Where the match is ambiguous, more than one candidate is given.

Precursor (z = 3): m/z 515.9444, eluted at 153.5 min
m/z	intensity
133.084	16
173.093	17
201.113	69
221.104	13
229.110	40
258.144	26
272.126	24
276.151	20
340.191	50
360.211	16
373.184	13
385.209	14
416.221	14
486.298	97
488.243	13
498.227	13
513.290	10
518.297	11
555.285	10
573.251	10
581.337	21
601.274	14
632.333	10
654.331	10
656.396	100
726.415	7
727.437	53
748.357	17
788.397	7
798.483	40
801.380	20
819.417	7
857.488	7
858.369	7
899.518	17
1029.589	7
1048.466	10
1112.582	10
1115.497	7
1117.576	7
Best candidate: DIAEAFTAAGLPLEK
Certainty: 90%
Could also be: none in contention
Formula: C70H112N16O23 | Bonds covered: 6 of 14 | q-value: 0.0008 | Neutral mass: 1544.811 Da
Marked peaks:
y2	276.151
y4	486.298
y6	656.396
y7	727.437
y8	798.483
y9	899.518
b7	748.357
y2-H2O	258.144
b8-H2O	801.380
internal TA	173.093
internal AEA	272.126
internal IAEA	385.209

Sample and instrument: The digesting enzyme was trypsin. MS instrument: TripleTOF 5600.